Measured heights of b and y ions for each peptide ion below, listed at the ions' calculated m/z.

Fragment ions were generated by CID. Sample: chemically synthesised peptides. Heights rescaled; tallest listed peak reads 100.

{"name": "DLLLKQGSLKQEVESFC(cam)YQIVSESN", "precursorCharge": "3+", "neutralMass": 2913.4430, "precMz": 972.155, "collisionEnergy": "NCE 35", "data": [[292.194, 1, "b5²⁺"], [342.202, 3, "b3"], [349.135, 1, "y3"], [356.224, 1, "b6²⁺"], [428.250, 1, "b8²⁺"], [436.167, 9, "y4"], [455.286, 2, "b4"], [535.236, 8, "y5"], [548.840, 1, "b10²⁺"], [583.381, 1, "b5"], [612.869, 2, "b11²⁺"], [648.320, 5, "y6"], [677.390, 5, "b12²⁺"], [711.440, 3, "b6"], [726.925, 16, "b13²⁺"], [768.461, 2, "b7"], [776.378, 6, "y7"], [791.446, 20, "b14²⁺"], [834.962, 12, "b15²⁺"], [855.493, 2, "b8"], [908.496, 28, "b16²⁺"], [939.442, 9, "y8"], [988.512, 7, "b17²⁺"], [1030.486, 1, "y17²⁺"], [1070.043, 17, "b18²⁺"], [1074.002, 1, "y18²⁺"], [1096.672, 2, "b10"], [1099.472, 9, "y9"], [1102.512, 2, "y19²⁺"], [1134.073, 26, "b19²⁺"], [1166.542, 3, "y20²⁺"], [1190.615, 48, "b20²⁺"], [1224.731, 1, "b11"], [1240.149, 100, "b21²⁺"], [1246.541, 5, "y10"], [1283.665, 15, "b22²⁺"], [1287.131, 2, "y22²⁺"], [1333.573, 7, "y11"], [1343.673, 1, "y23²⁺"], [1348.186, 32, "b23²⁺"], [1353.774, 1, "b12"], [1391.702, 10, "b24²⁺"], [1452.842, 1, "b13"], [1462.615, 5, "y12"], [1561.684, 1, "y13"], [1581.885, 1, "b14"], [1668.917, 1, "b15"], [1690.726, 1, "y14"], [1815.985, 1, "b16"], [1818.785, 1, "y15"]]}

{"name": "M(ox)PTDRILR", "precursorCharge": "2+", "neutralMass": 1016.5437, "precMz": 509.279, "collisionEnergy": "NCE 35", "data": [[175.119, 31, "y1"], [245.095, 16, "b2"], [279.198, 65, "y4²⁺"], [288.203, 10, "y2"], [309.139, 1, "b5²⁺"], [336.711, 4, "y5²⁺"], [346.143, 2, "b3"], [365.681, 1, "b6²⁺"], [387.235, 19, "y6²⁺"], [401.287, 20, "y3"], [422.223, 6, "b7²⁺"], [435.761, 19, "y7²⁺"], [461.170, 68, "b4"], [557.388, 100, "y4"], [617.271, 4, "b5"], [672.415, 3, "y5"], [730.355, 5, "b6"], [773.463, 2, "y6"], [843.439, 68, "b7"], [870.516, 3, "y7"]]}

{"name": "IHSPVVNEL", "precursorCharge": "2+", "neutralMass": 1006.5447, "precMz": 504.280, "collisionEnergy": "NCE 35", "data": [[218.121, 1, "b4²⁺"], [251.150, 7, "b2"], [261.145, 12, "y2"], [317.190, 1, "b6²⁺"], [338.182, 4, "b3"], [374.211, 6, "b7²⁺"], [375.187, 46, "y3"], [435.235, 1, "b4"], [438.732, 100, "b8²⁺"], [447.738, 13, "y8²⁺"], [474.256, 29, "y4"], [534.303, 35, "b5"], [573.324, 1, "y5"], [633.372, 66, "b6"], [670.377, 4, "y6"], [747.415, 39, "b7"], [757.409, 3, "y7"], [876.457, 28, "b8"], [894.468, 1, "y8"]]}

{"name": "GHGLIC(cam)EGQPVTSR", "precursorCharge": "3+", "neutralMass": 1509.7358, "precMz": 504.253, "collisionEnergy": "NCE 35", "data": [[175.119, 1, "y1"], [182.103, 1, "y3²⁺"], [183.100, 1, "b4²⁺"], [195.088, 1, "b2"], [239.642, 1, "b5²⁺"], [252.109, 1, "b3"], [262.151, 2, "y2"], [280.164, 51, "y5²⁺"], [319.658, 1, "b6²⁺"], [344.193, 1, "y6²⁺"], [363.199, 12, "y3"], [365.193, 1, "b4"], [372.704, 1, "y7²⁺"], [384.179, 6, "b7²⁺"], [412.690, 6, "b8²⁺"], [437.225, 1, "y8²⁺"], [476.719, 90, "b9²⁺"], [478.277, 6, "b5"], [517.240, 2, "y9²⁺"], [525.245, 3, "b10²⁺"], [559.320, 100, "y5"], [573.782, 1, "y10²⁺"], [574.779, 5, "b11²⁺"], [625.303, 2, "b12²⁺"], [630.324, 1, "y11²⁺"], [638.308, 4, "b6"], [658.835, 1, "y12²⁺"], [668.819, 1, "b13²⁺"], [687.378, 3, "y6"], [727.364, 3, "y13²⁺"], [744.400, 2, "y7"], [767.350, 6, "b7"], [824.372, 2, "b8"], [873.442, 1, "y8"], [952.431, 18, "b9"]]}